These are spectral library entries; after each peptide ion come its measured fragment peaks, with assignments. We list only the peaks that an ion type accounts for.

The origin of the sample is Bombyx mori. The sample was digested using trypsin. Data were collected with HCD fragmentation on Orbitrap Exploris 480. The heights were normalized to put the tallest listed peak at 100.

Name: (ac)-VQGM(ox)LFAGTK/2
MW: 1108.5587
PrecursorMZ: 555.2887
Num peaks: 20
120.081 13 Imm-F
129.102 24 y1-18
130.086 11 y1-17
147.113 22 y1
242.149 27 a2
248.160 11 y2
252.135 16 b2-18
262.152 14 y5^2
270.147 22 b2
305.183 33 y3
327.167 12 b3
376.220 42 y4
474.204 10 b4
523.289 38 y5
636.377 28 y6
776.431 100 y8-64
840.430 65 y8
904.486 11 y9-64
951.466 19 y9-17
968.486 14 y9
How sure: 90%

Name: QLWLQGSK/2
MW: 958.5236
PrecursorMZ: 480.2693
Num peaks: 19
101.071 24 a1
129.102 75 y1-18
130.086 37 y1-17
147.113 58 y1
159.092 100 Imm-W
224.140 24 b2-18
225.124 7 b2-17
234.145 9 y2
242.150 12 b2
291.167 33 y3
401.217 15 y4-18
402.199 32 y4-17
410.220 9 b3-18
411.205 16 b3-17
419.226 27 y4
471.265 17 prec-18^2
532.309 43 y5
718.390 41 y6
831.474 6 y7
How sure: 99%